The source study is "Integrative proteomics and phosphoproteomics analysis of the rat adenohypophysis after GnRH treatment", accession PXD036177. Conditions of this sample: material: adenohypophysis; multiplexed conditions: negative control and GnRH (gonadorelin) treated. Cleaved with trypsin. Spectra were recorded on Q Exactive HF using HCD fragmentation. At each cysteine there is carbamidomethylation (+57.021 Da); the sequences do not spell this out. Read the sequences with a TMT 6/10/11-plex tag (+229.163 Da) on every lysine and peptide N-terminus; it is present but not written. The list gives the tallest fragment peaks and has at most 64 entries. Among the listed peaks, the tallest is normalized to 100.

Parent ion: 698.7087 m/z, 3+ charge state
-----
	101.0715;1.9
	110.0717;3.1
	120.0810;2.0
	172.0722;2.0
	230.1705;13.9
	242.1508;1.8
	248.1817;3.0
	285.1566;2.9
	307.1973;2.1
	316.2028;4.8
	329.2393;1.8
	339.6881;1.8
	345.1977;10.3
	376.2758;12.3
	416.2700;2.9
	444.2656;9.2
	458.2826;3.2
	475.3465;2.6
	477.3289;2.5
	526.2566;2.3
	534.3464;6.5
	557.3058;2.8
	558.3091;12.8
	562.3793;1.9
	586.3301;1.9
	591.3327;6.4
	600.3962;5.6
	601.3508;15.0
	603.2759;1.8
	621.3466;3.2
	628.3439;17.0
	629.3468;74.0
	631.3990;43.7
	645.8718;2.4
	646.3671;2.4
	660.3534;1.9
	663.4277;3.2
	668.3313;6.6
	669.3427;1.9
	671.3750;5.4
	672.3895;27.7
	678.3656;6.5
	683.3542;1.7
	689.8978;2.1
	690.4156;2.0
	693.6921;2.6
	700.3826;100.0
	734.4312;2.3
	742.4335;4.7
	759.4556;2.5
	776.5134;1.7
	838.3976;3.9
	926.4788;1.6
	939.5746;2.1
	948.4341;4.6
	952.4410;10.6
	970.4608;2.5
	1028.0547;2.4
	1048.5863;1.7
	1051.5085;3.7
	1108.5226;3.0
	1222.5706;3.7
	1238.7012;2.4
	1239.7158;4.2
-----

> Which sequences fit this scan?
DVFSCNVGNLQPGTK - 99%

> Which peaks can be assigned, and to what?
Q immonium (101.0715), F immonium (120.0810), intact tag (230.1705), internal GNL (285.1566), y4-H2O 2+ (307.1973), y4 2+ (316.2028), b1 (345.1977), y1 (376.2758), a2 (416.2700), b2 (444.2656), y2 (477.3289), y3 (534.3464), b3 (591.3327), y4 (631.3990), b4-H2O (660.3534), b4 (678.3656), y5-NH3 (742.4335), y5 (759.4556), b5 (838.3976), b6 (952.4410), b7 (1051.5085), b8 (1108.5226), b9 (1222.5706), y10-H2O (1238.7012)

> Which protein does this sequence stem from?
von Willebrand factor A domain-containing protein 5A (Vwa5a, Q75WE7), residues 108 to 122; it is shared, with other genes numbering 1.

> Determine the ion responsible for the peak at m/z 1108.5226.
It is b8 at m/z 1108.5226: the first 8 residues (DVFSCNVG), charge 1+.

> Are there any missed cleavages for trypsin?
There are none.

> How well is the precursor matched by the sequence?
With a calculated m/z of 698.7066, the error comes to +2.9 ppm.